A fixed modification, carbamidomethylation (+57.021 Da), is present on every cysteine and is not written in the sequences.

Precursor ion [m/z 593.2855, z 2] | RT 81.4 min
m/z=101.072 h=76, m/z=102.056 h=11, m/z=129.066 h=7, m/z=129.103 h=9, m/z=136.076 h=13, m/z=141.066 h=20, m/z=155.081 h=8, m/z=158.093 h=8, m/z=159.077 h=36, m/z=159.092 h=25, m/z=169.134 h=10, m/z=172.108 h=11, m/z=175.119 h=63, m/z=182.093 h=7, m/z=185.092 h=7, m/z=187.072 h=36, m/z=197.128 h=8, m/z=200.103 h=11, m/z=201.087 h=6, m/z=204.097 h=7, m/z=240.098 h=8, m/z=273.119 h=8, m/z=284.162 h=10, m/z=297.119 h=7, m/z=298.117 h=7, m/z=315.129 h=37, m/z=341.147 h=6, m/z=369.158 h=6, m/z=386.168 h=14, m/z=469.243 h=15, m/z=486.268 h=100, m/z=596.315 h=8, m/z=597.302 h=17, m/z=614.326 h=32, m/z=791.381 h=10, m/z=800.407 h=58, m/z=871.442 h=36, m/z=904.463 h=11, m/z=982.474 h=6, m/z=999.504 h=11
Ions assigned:
y1+	175.12
y4+	486.27
y5+	614.33
y6+	800.41
y7+	871.44
y8+	999.50
b2+	187.07
b3+	315.13
b4+	386.17
y1-NH3+	158.09
y2-NH3+	273.12
y4-NH3+	469.24
y5-H2O+	596.32
y5-NH3+	597.30
y8-NH3+	982.47
b3-H2O+	297.12
a2+	159.08
internal-PV-CO	169.13
internal-QA-CO	172.11
internal-PV	197.13
internal-QA	200.10
Imm-Q	101.07
Imm-E	102.06
Imm-W	159.09
Sequence: GEQAWQPVDR
Match probability: 99%
Mods: none
Molecular formula: C51H76N16O17
Mass error: -0.8 ppm
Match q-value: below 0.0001
Protein: Dihydroxy-acid dehydratase 1 (ilvD1, Q7WQA2)
Protein's organism: Bordetella bronchiseptica
Order taken from the database: G1-E2, P7-D9

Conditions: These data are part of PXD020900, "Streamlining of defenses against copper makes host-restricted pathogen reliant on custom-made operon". The material is from Bordetella bronchiseptica. Protease used: trypsin. Spectra were acquired on Q Exactive.